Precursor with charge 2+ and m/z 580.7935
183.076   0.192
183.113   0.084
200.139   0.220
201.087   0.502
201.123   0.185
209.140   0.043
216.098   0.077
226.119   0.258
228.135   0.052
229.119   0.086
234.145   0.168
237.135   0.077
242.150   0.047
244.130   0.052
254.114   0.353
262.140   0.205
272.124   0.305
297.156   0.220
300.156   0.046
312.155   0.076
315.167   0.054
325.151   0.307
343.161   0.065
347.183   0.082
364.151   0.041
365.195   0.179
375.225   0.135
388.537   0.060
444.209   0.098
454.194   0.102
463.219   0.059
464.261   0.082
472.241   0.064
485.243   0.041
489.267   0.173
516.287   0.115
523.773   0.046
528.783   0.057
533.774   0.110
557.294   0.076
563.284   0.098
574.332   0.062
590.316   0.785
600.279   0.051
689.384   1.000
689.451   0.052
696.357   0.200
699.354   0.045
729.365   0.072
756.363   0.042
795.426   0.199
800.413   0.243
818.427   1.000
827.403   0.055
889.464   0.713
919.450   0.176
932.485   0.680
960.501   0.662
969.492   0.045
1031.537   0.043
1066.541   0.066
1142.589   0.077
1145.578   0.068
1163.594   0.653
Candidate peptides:
  EAAAEVTNLDK [0.99]
Molecular formula: C48H81N13O20
Error: +0.3 ppm
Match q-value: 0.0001
Species: Saccharomyces cerevisiae
Fragment assignments: 262.140 is y2, 375.225 is y3, 489.267 is y4, 590.316 is y5, 689.384 is y6, 818.427 is y7, 889.464 is y8, 960.501 is y9, 1031.537 is y10, 201.087 is b2, 272.124 is b3, 343.161 is b4, 472.241 is y4-NH3, 800.413 is y7-H2O, 183.076 is b2-H2O, 254.114 is b3-H2O, 325.151 is b4-H2O, 454.194 is b5-H2O, 244.130 is a3, 315.167 is a4, 183.113 is internal VT-H2O, 200.139 is internal NL-CO, 201.123 is internal VT, 216.098 is internal TN, 228.135 is internal NL, 229.119 is internal EV, 300.156 is internal AEV, 444.209 is internal EVTN

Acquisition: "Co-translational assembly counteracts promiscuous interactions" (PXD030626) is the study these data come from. Source organism: Saccharomyces cerevisiae. Sample conditions: material: affinity pull-down eluate. Protein digestion was performed with trypsin. Mass spectrometer: Orbitrap Fusion Lumos. Fragment m/z values are singly charged equivalents where a charge could be assigned, and as recorded otherwise.